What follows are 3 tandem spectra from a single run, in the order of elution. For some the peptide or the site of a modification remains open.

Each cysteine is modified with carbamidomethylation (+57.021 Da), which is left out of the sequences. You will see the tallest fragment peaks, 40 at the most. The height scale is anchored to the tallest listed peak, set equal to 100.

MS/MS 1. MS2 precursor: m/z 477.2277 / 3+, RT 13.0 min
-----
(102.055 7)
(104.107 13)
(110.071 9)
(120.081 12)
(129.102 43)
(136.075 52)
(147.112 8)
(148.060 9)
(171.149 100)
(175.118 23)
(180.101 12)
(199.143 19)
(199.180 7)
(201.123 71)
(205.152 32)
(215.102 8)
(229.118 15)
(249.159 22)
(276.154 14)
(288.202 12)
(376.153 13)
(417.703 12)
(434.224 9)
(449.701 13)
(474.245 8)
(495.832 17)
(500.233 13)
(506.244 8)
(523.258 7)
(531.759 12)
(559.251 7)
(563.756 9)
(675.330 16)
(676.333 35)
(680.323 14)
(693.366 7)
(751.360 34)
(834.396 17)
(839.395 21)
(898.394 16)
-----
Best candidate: TVTDM[Oxidation]LMTICAR via the M+2 peak
P(correct): 0.65
Close rivals: none close
Peak assignments: 175.118 -> y1 | 751.360 -> y6 | 506.244 -> y8++ | 563.756 -> y9++ | 201.123 -> b2 | 474.245 -> y8-CH4SO++ | 531.759 -> y9-CH4SO++ | 500.233 -> b5-CH4SO

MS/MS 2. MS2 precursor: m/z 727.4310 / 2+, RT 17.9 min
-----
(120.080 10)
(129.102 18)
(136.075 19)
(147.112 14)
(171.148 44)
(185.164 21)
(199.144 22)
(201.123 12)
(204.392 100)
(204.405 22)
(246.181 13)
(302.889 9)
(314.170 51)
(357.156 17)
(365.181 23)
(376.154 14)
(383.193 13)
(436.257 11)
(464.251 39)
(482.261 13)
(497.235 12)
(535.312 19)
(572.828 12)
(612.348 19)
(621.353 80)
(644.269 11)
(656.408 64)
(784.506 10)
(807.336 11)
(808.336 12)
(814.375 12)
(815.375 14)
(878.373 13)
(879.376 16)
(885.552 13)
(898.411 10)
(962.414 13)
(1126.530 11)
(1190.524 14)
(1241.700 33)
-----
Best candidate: LVPGW[Oxidation]TKPITIGR
P(correct): 0.30
Close rivals: LVP[Oxidation]GWTKPITIGR (confidence 0.05)
Positional isomers that this scan does not fully resolve.
Peak assignments (top candidate): 656.408 -> y6 | 784.506 -> y7 | 885.552 -> y8 | 572.828 -> y10++ | 1241.700 -> y11 | 621.353 -> y11++ | 535.312 -> y9-H2O++ | 612.348 -> y11-H2O++ | 185.164 -> a2 | 357.156 -> internal PGW[Oxidation]

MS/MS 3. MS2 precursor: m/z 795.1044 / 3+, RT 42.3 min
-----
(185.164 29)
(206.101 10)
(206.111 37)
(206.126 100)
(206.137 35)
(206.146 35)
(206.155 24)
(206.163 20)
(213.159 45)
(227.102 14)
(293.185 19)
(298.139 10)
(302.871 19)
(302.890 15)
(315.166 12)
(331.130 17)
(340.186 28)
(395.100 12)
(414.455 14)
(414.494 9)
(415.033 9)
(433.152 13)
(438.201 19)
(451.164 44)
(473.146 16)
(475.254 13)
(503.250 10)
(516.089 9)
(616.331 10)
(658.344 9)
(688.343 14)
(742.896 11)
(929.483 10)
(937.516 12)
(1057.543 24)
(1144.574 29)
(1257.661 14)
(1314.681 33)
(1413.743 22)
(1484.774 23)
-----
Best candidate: IVAPELYIAVGISGAIQHLAGM[Dioxidation]K
P(correct): 0.85
Close rivals: none close
Mass error: -2.8 ppm; From protein: Electron transfer flavoprotein subunit alpha, mitochondrial (Etfa, Q99LC5); Position in protein: 269-291; Protein's organism: Mus musculus
Peak assignments: 438.201 -> y4 | 688.343 -> y6 | 929.483 -> y8 | 1057.543 -> y10 | 1144.574 -> y11 | 1257.661 -> y12 | 1314.681 -> y13 | 1413.743 -> y14 | 1484.774 -> y15 | 742.896 -> y15++ | 937.516 -> y18++ | 213.159 -> b2 | 185.164 -> a2 | 298.139 -> internal APE | 315.166 -> internal GISG | 340.186 -> internal PEL | 503.250 -> internal PELY | 616.331 -> internal PELYI

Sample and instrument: Taxon: Mus musculus. Co-immunoprecipitation proteomics from mouse hearts to examine interaction partners of BCKDH complex component DBT and of MCCA in wild type versus mitolnc-deficient mice. Specific antibody pull-downs are compared with IgG control pull-downs, with three biological replicates per group, each analysed as several runs. The enzyme used for digestion was trypsin. The spectra come from Q Exactive, and fragmentation was by HCD.